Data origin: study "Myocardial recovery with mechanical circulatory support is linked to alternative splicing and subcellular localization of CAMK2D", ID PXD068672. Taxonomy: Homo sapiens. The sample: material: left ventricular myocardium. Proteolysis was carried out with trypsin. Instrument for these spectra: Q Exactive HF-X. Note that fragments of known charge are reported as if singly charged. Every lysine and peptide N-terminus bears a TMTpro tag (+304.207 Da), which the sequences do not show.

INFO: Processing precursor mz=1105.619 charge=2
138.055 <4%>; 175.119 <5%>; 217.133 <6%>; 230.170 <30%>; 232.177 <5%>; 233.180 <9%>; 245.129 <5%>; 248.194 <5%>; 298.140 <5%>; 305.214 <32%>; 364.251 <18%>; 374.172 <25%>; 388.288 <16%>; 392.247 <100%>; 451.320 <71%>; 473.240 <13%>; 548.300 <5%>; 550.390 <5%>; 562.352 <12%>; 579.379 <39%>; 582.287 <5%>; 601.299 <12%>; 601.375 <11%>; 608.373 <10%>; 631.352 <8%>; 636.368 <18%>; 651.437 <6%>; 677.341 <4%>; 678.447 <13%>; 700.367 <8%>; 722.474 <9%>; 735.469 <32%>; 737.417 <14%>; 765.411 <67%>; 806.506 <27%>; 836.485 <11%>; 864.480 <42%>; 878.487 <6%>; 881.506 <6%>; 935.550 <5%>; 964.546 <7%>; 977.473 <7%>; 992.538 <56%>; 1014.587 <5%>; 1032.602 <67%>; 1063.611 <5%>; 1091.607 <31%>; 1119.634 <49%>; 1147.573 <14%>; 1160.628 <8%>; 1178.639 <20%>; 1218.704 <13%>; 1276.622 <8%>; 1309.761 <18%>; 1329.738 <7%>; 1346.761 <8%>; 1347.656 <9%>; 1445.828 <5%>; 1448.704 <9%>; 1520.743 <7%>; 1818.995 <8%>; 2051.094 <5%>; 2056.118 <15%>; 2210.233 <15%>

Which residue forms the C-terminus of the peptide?
Lysine [K].

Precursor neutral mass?
2209.223 Da, the result of (m/z minus 1.00728) times 2.

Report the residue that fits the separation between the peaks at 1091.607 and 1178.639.
Between the peaks lies a gap of 87.032, matching serine (S), for which the residue mass is 87.032.

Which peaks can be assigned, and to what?
217.133 → internal PF-CO
245.129 → internal PF
298.140 → internal PEA
305.214 → whole tag
364.251 → a1
374.172 → internal PFE
392.247 → b1
451.320 → y1
473.240 → internal PFEV
562.352 → y2-NH3
579.379 → y2
582.287 → internal PEAGVQ
601.299 → internal PFEVQ
608.373 → a3
636.368 → b3
678.447 → y3
700.367 → internal PFEVQV
735.469 → y4
737.417 → a4
765.411 → b4
806.506 → y5
836.485 → a5
864.480 → b5
935.550 → y6
964.546 → a6
992.538 → b6
1014.587 → y7-H2O
1032.602 → y7
1063.611 → a7
1091.607 → b7
1119.634 → y8
1160.628 → b8-H2O
1178.639 → b8
1218.704 → y9
1329.738 → y10-NH3
1346.761 → y10
1445.828 → y11
1818.995 → y14
2210.233 → parent

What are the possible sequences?
SPFEVQVSPEAGVQK [almost certain]

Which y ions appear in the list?
y1, y2, y3, y4, y5, y6, y7, y8, y9, y10, y11 and y14.

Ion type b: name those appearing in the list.
b1, b3, b4, b5, b6, b7 and b8.

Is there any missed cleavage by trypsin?
No, none.